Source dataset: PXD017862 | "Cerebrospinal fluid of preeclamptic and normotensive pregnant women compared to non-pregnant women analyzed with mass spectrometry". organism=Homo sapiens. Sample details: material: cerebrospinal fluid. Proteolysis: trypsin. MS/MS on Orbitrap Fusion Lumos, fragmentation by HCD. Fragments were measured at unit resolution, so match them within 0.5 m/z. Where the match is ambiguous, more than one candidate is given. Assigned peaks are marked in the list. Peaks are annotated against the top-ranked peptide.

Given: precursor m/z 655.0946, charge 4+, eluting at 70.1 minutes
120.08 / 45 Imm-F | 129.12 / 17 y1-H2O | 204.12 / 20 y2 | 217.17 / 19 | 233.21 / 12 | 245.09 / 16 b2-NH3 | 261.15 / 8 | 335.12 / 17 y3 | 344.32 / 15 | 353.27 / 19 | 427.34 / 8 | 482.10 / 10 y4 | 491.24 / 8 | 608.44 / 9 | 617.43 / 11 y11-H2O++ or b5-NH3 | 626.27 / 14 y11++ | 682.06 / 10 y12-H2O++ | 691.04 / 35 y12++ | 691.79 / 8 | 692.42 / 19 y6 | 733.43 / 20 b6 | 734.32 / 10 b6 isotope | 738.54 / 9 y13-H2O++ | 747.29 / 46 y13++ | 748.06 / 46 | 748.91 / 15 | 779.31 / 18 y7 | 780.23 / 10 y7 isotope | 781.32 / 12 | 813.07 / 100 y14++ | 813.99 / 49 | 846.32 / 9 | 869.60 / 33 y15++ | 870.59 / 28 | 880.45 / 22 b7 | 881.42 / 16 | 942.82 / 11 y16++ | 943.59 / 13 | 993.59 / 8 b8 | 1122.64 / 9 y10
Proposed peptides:
1. FNKPFVFLMIEQ(+0.98)NTKSPLFMGK (0.80)
2. FNKPFVFLMIEQN(+0.98)TKSPLFMGK (0.15)
Too few site-determining ions to place the modification firmly.